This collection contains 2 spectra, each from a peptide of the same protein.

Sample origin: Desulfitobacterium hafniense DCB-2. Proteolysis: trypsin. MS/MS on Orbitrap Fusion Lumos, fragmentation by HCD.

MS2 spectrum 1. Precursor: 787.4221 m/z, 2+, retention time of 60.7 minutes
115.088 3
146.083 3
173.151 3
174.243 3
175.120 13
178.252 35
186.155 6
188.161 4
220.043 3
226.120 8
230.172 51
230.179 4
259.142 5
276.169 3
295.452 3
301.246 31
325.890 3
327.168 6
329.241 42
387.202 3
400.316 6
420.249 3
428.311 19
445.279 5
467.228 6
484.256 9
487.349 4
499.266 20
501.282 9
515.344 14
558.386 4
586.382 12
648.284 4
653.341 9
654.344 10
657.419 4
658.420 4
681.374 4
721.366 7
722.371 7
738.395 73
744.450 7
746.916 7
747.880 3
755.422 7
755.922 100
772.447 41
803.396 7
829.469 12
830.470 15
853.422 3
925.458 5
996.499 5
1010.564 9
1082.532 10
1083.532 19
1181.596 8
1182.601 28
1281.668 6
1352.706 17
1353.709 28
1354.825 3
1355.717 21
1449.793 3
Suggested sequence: [TMT6plex]-VVSAADGPM[Oxidation]PQTR [85%]; else [TMT6plex]-VVSAADGP[Oxidation]MPQTR [10%]
Positional isomers that this scan does not fully resolve.
Ion assignments for the first candidate: y1 at 175.120, y2 at 276.169, y4 at 501.282, b1 at 329.241, b2 at 428.311, b3 at 515.344, b4 at 586.382, b5 at 657.419, b6 at 772.447, b7 at 829.469, y2-NH3 at 259.142, y3-NH3 at 387.202, y4-NH3 at 484.256, y6-CH4SO at 681.374, y7-CH4SO at 738.395, y8-CH4SO at 853.422, y11-CH4SO at 1082.532, y12-CH4SO at 1181.596, a1 at 301.246, a2 at 400.316, a3 at 487.349, a4 at 558.386, a6 at 744.450, parent-CH4SO++ at 755.422, internal PQT at 327.168, tag ion at 230.172

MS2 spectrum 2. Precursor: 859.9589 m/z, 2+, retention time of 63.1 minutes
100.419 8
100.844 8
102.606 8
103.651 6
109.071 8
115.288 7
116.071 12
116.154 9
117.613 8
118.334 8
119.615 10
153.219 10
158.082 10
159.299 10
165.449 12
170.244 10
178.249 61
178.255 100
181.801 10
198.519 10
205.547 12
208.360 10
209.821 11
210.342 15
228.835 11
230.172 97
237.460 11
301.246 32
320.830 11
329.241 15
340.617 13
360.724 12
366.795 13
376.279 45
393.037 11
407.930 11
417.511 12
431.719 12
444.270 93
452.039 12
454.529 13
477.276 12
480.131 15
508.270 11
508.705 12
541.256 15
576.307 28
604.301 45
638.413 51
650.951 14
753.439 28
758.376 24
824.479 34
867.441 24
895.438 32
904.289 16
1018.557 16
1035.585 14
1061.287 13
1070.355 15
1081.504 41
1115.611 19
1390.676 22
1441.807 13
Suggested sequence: [TMT6plex]-VDC[Carbamidomethyl]PGHADYVK[TMT6plex] [99%]
Ion assignments: y1 at 376.279, y3 at 638.413, y4 at 753.439, y5 at 824.479, y7 at 1018.557, y8 at 1115.611, y10 at 1390.676, b1 at 329.241, b2 at 444.270, b3 at 604.301, b5 at 758.376, b6 at 895.438, b8 at 1081.504, b8++ at 541.256, a1 at 301.246, a3 at 576.307, a6 at 867.441, tag ion at 230.172

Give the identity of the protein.
Elongation factor Tu (tuf, B8G1W4).

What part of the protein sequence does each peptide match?
VDCPGHADYVK (80-90), VVSAADGPMPQTR (105-117).

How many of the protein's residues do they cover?
The protein has 400 residues and they cover 24 of them (6%).